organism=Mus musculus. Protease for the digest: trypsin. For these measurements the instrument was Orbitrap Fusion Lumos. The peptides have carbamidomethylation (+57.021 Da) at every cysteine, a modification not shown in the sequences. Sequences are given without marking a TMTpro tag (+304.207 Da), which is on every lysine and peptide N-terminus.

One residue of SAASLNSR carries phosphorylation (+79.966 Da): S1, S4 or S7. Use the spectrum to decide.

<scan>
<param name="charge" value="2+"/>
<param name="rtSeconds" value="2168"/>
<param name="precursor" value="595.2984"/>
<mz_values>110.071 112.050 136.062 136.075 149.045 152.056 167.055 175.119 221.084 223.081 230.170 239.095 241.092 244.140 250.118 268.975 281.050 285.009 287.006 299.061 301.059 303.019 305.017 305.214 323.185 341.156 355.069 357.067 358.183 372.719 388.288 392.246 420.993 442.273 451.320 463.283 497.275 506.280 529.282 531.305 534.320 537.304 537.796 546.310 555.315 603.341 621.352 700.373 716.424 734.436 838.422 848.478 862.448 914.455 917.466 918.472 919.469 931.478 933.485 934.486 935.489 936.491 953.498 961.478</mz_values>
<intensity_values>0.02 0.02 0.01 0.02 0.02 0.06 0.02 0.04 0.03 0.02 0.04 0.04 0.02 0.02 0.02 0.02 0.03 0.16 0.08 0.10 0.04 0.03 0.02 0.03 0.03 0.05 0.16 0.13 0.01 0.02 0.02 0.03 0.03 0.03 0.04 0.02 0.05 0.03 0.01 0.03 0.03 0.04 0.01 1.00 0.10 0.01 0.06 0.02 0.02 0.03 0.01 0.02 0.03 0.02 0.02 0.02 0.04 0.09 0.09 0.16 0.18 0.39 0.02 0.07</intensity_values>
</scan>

The modified site is S7, giving SAASLNS(+79.97)R. When tested against b(4) at 621.352, b(5) at 734.436 and b(6) at 848.478, the placement at S7 holds and the placement at S4 does not. The modification must be on S7, not on S1, to fit b(3) at 534.320, b(4) at 621.352 and b(5) at 734.436.

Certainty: 99%
Explained peaks: 175.119 (y(1)), 244.140 (y(2)-H3PO4), 305.214 (tag ion), 358.183 (y(3)-H3PO4), 392.246 (b(1)), 463.283 (b(2)), 534.320 (b(3)), 546.310 (parent-H3PO4^2), 603.341 (b(4)-H2O), 621.352 (b(4)), 700.373 (y(7)-H3PO4), 716.424 (b(5)-H2O), 734.436 (b(5)), 848.478 (b(6))